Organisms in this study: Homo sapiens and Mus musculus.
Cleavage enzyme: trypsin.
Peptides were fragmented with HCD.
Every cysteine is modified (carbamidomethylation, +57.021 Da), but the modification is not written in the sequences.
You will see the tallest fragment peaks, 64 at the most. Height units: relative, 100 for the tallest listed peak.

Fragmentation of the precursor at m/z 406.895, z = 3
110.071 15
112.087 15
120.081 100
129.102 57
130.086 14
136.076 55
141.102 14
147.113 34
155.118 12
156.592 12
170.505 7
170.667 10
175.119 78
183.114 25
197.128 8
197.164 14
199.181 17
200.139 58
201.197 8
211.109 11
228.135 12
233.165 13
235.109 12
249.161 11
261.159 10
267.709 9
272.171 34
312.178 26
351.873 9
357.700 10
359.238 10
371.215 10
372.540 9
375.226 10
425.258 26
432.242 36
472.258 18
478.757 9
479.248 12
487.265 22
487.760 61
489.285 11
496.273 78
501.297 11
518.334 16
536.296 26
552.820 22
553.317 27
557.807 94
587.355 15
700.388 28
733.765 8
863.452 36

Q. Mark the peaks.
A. 175.119 (y1), 489.285 (y4), 375.226 (y6++), 432.242 (y7++), 496.273 (y8++), 552.820 (y9++), 228.135 (b2), 371.215 (y3-NH3), 472.258 (y4-NH3), 487.265 (y8-H2O++), 487.760 (y8-NH3++), 211.109 (b2-NH3), 200.139 (a2), 233.165 (internal-FI-CO), 261.159 (internal-FI), 112.087 (imm(R-NH3)), 120.081 (imm(F)), 553.317 (y9++ M+1)

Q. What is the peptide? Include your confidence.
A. NLQNFITGRR
Reliability: high

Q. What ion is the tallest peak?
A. It is imm(F) at m/z 120.081: the immonium ion of phenylalanine.

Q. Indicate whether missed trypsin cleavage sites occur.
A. Yes, 1: after R9.

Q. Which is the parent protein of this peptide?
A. Connector enhancer of kinase suppressor of ras 2 (CNKSR2, Q8WXI2, Homo sapiens), residues 98 to 107 (not unique: other genes encoding it, 1).